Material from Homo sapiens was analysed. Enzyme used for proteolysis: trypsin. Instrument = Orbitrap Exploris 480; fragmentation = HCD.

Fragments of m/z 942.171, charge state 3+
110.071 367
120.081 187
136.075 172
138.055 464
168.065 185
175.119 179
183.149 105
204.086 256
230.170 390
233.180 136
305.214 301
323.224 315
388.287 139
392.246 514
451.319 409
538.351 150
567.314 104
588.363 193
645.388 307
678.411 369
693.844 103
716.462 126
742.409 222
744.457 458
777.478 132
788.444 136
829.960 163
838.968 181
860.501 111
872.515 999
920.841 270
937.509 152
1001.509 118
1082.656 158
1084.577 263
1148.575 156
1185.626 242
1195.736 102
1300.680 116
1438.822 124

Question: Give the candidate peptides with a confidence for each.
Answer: {"[+304.2071]-SPVGVQPILNEHTFC[+57.0215]VGM[+15.9949]SK[+304.2071]": "almost certain"}

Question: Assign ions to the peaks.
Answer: Imm-H at 110.071, Imm-F at 120.081, cleaved tag at 305.214, b1 at 392.246, y1 at 451.319, y2 at 538.351, int PILNE at 567.314, b3 at 588.363, b4 at 645.388, y4-CH4SO at 678.411, y9++ at 693.844, a5 at 716.462, y4 at 742.409, b5 at 744.457, y5-CH4SO at 777.478, b12++ at 788.444, b13-H2O++ at 829.960, b13++ at 838.968, b6 at 872.515, p-CH4SO+++ at 920.841, y6-CH4SO at 937.509, y6 at 1001.509, b8 at 1082.656, y7-CH4SO at 1084.577, y7 at 1148.575, y8-CH4SO at 1185.626, b9 at 1195.736, b11 at 1438.822

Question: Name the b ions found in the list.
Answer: b1, b3, b4, b5, b6, b8, b9, b11, b12 and b13.

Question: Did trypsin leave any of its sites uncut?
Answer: No missed sites.

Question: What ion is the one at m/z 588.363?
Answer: The peak at m/z 588.363 is b3: the first 3 residues (SPV), charge 1+.